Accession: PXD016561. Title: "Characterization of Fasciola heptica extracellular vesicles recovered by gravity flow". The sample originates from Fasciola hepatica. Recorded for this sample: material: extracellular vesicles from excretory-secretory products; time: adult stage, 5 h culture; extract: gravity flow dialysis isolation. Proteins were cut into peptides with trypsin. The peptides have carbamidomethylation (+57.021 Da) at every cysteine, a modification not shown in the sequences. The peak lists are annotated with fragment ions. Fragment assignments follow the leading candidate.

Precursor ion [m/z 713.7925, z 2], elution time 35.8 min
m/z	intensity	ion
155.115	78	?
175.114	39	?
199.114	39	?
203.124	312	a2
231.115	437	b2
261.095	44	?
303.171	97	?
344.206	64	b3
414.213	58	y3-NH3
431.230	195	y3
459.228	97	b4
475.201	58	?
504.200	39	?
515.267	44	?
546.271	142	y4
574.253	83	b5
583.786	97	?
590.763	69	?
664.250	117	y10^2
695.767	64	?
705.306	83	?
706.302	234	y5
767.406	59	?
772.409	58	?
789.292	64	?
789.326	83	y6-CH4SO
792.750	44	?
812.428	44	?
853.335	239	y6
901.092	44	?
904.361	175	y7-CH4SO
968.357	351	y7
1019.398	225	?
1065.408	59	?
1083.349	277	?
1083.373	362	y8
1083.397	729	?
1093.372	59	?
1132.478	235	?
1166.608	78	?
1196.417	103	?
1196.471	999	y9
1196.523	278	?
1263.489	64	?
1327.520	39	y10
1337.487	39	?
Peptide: VMIDDM[+15.9949]CDQQR
Reliability: 0.99
Mods: oxidation on M6; Precursor mass error: +1.2 ppm; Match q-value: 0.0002; Protein: Uncharacterized protein (D915_006240, A0A4E0RQN5); Protein positions: 29-39; Species: Fasciola hepatica; Precursor neutral mass: 1425.570 Da